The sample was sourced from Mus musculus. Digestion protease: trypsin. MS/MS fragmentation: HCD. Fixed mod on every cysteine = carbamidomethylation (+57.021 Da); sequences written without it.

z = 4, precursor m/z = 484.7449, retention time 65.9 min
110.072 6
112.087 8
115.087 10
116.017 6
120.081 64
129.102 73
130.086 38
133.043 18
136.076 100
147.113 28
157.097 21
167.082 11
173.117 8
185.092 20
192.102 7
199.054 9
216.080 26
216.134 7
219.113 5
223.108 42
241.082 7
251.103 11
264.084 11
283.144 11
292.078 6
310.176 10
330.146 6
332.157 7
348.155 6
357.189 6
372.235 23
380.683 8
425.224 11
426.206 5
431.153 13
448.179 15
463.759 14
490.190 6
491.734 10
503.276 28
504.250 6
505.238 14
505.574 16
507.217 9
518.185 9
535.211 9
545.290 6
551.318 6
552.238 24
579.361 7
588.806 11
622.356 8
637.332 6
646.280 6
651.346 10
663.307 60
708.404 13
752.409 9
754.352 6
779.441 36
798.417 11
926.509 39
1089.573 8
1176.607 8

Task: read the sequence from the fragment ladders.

The precursor appears at m/z 484.7449 with charge 4+; its neutral mass is 1934.950 Da.

In the y series, reading runs from the C-terminus and begins at water plus a proton (19.018):
y1 147.113: +128.095 = K
y2 310.176: +163.063 = Y
y4 579.361: +269.185 = maybe L/I + R; order not shown
y5 708.404: +129.043 = E
y6 779.441: +71.037 = A
y7 926.509: +147.068 = F
y8 1089.573: +163.064 = Y
y9 1176.607: +87.034 = S
Subtracting the last y ion from MH+: 759.35 = an unassigned stretch

b series, read from the N-terminus, starting from a proton (1.007):
b2 292.078: +291.071 = maybe C(+57.02) + M; order not shown
b3 448.179: +156.101 = R
b4 535.211: +87.032 = S
b5 663.307: +128.096 = K

The complement of y 1176.607 lies 97.05 from b 663.307: P

What the steps support is <gap 291.071>RSKPSYFAE<gap 269.185>YK; they leave the rest open.

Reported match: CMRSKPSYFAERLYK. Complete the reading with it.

The gap of 291.071 is C[Carbamidomethyl]M, calculated 291.071.
The gap of 269.185 is RL, calculated 269.185.
Its calculated mass is 1934.950 Da, and the precursor gives 1934.950.

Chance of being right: 99%
Peak labels: imm(Y) = 136.076, y1-H2O = 129.102, imm(F) = 120.081, b5 = 663.307, internal-SY-CO = 223.108, y7 = 926.509, y1-NH3 = 130.086, y6 = 779.441, y1 = 147.113, internal-MRSK = 503.276, b3-NH3^2 = 216.080, internal-RSK = 372.235, internal-PS-CO = 157.097, internal-PS = 185.092, a1 = 133.043, b12^3 M+1 = 505.574, b3 = 448.179, y7^2 = 463.759, b12^3 = 505.238, b3-NH3 = 431.153, y5 = 708.404, internal-SY = 251.103, internal-PS-H2O = 167.082, y10^3 = 425.224, y9^2 = 588.806, a2 = 264.084, y2 = 310.176, b4 = 535.211, a4 = 507.217, b4-NH3 = 518.185, y9 = 1176.607, b6^2 = 380.683, imm(R-NH3) = 112.087, y8 = 1089.573, b5^2 = 332.157, internal-SK = 216.134, y4 = 579.361, y8^2 = 545.290, b2 = 292.078, internal-PSY = 348.155, b5-NH3 = 646.280, y10^2 = 637.332, internal-PSY-H2O = 330.146, internal-AER = 357.189, internal-FA = 219.113